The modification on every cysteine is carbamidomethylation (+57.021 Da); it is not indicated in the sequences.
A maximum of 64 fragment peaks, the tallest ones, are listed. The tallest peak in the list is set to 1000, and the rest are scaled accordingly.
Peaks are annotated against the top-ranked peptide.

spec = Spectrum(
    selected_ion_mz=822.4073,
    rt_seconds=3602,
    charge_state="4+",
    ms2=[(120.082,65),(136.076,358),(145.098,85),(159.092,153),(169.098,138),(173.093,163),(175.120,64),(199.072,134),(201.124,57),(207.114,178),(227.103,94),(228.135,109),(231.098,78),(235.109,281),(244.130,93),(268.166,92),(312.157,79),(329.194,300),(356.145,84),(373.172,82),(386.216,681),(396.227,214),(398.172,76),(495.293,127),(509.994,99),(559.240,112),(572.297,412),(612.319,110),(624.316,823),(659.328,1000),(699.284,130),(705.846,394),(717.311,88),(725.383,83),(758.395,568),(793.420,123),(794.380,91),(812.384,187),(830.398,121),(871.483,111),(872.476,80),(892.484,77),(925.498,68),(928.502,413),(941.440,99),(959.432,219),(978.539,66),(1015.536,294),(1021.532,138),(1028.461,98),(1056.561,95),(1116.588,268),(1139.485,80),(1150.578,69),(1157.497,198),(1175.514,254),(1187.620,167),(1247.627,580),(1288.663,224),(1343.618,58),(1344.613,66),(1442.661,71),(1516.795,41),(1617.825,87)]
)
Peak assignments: 175.120 y1 +R | 329.194 y3 +PG | 386.216 y4 +G | 572.297 y5 +W | 659.328 y6 +S | 758.395 y7 +V | 871.483 y8 +L | 928.502 y9 +G | 1015.536 y10 +S | 1116.588 y11 +T | 1187.620 y12 +A | 1288.663 y13 +T | 1516.795 y15 +EV | 1617.825 y16 +T | 1056.561 y21 2+ | 173.093 b2 +TA | 244.130 b3 +A | 373.172 b4 +E | 559.240 b6 +GE | 717.311 b8 +GT | 830.398 b9 +L | 959.432 b10 +E | 1175.514 b12 +SE | 1343.618 b14 +PA | 1442.661 b15 +V | 812.384 b9-H2O | 1028.461 b11-H2O | 1157.497 b12-H2O | 145.098 a2 | 169.098 int PA | 201.124 int VT | 227.103 int EP | 228.135 int VQ | 231.098 int TE | 268.166 int PAV | 396.227 int PAVQ | 495.293 int PAVQV | 159.092 imm W | 1344.613 b14 M+1
Potential peptides: {"TAAEGEGTLESEPAVQVTEVTATSGLVSWGPGR": 0.99}
Mods: none; Molecular formula: C140H224N38O53; Error: -0.0 ppm; Intensity explained: 64%; Backbone bonds with an ion: 24 of 32; Protein match: Leucine-rich repeat and fibronectin type-III domain-containing protein 4 (LRFN4, Q6PJG9); Observed mass: 3285.600 Da; Order not shown by the fragments: T1-A2, G5-E6, G7-T8, S11-E12, P13-A14, Q16-V17, E19-V20, P31-G32

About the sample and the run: Organism of origin: Homo sapiens. Proteins were subjected to digestion with trypsin. The data were collected using HCD fragmentation.